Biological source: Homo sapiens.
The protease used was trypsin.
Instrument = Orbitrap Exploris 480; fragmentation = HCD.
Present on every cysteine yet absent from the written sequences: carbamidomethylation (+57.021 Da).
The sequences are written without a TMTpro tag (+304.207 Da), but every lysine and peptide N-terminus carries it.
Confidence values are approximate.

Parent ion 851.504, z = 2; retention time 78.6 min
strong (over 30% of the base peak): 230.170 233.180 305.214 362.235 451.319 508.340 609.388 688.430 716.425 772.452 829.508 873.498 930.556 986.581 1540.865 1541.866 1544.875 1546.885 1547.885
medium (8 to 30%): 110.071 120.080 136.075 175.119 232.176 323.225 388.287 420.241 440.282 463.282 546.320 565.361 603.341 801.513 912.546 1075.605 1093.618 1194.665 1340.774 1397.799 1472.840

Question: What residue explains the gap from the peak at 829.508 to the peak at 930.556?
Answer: The peaks are 101.048 apart, matching threonine (T) with residue mass 101.048.

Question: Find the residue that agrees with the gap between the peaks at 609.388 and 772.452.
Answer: The residue matching the gap of 163.064 is tyrosine (Y), residue mass 163.063.

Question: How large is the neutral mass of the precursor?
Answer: Take the m/z, subtract 1.00728, multiply what remains by 2, and you get 1700.993 Da.

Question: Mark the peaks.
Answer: 136.075 -> Imm-Y, 305.214 -> whole tag, 362.235 -> b(1), 451.319 -> y(1), 508.340 -> y(2), 546.320 -> b(3), 603.341 -> b(4), 609.388 -> y(3), 688.430 -> a(5), 716.425 -> b(5), 772.452 -> y(4), 801.513 -> a(6), 829.508 -> b(6), 873.498 -> y(5), 912.546 -> b(7)-H2O, 930.556 -> b(7), 986.581 -> y(6), 1075.605 -> b(8)-H2O, 1093.618 -> b(8), 1194.665 -> b(9), 1340.774 -> y(10)

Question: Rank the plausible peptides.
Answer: GPSGLLTYTGK (99%)

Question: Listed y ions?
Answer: y1, y2, y3, y4, y5, y6 and y10.

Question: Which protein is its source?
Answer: NADH-cytochrome b5 reductase 1 (CYB5R1, Q9UHQ9), residues 148 to 158.